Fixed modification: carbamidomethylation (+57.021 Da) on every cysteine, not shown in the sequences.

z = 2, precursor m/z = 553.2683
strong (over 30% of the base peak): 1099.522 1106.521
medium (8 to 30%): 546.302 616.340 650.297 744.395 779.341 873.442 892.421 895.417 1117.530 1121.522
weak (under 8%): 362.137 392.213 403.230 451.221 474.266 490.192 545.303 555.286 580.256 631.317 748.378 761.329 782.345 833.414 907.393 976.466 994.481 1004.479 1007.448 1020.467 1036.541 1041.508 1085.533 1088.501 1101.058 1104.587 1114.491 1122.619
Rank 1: TMEQAAAAANK
Assignment confidence: 99%
Alternative assignments: n/a
PTMs: none
Formula: C44H76N14O17S
Precursor error: -1.2 ppm
Cleavages seen: 7 of 10
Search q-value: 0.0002
Protein's organism: Mus musculus
Stretches of unproven order: A8-K11
Assignments: 403.230 -> y4 | 474.266 -> y5 | 545.303 -> y6 | 616.340 -> y7 | 744.395 -> y8 | 873.442 -> y9 | 1004.479 -> y10 | 362.137 -> b3 | 490.192 -> b4

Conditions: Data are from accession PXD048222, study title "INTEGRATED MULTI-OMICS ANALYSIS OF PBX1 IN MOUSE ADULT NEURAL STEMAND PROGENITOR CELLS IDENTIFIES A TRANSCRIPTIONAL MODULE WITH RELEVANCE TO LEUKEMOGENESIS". Source organism: Mus musculus. Proteins lysed in SDS/urea, reduced with TCEP, alkylated with iodoacetamide, digested on S-Trap micro columns with trypsin/Lys-C, desalted on C18 SPE; LC-MS/MS on timsTOF Pro 2; replicate 1 in one batch, replicates 2-3 in a second batch. The peptides come from proteins digested with trypsin. Acquired on timsTOF Pro 2. Multiply charged fragments may be listed at their singly charged m/z, since the data were charge-deconvoluted.